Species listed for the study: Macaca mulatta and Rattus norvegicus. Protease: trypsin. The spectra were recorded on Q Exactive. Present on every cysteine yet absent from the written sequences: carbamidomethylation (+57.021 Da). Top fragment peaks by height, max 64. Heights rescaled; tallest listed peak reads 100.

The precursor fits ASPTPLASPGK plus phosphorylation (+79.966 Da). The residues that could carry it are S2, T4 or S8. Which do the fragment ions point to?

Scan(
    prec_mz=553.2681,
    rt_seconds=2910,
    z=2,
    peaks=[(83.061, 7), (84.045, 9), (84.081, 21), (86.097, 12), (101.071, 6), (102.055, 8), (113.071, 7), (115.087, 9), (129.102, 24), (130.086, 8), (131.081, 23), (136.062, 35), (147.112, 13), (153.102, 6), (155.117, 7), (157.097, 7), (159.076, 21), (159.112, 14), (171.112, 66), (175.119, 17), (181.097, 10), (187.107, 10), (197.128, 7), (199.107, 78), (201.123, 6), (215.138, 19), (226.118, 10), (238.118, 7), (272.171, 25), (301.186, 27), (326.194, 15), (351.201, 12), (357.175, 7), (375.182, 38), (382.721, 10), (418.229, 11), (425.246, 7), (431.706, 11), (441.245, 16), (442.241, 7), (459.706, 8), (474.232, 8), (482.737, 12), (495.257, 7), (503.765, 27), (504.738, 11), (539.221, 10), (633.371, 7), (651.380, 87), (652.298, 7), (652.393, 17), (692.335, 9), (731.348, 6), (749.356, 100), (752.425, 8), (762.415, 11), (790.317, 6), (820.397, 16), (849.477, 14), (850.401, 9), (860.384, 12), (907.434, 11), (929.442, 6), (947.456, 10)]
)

The peptide is ASPTPLAS[Phospho]PGK; the site is S8. Judged by y7++ at 375.182, y5+ at 539.221 and y7+ at 749.356, the fit is to S8 and not to T4. Putting the modification on S8 matches b2+ at 159.076, y7++ at 375.182 and y7+ at 749.356; putting it on S2 does not.

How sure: very strong, 99%
Fragment annotation:
mz,ion
84.08,imm(K-NH3)
86.10,imm(L/I)
129.10,y1-H2O+
130.09,y1-NH3+
131.08,a2+
147.11,y1+
159.08,b2+
171.11,int. PT-CO
181.10,int. PT-H2O
187.11,y2-NH3+
199.11,int. PT
238.12,b3-H2O+
301.19,y3+
326.19,y7-H3PO4++
357.18,b4+
375.18,y7++
425.25,y9-H3PO4++
441.25,y5-H3PO4+
474.23,y9++
539.22,y5+
651.38,y7-H3PO4+
652.30,y6+
731.35,y7-H2O+
749.36,y7+
752.43,y8-H3PO4+
849.48,y9-H3PO4+
850.40,y8+
929.44,y9-H2O+
947.46,y9+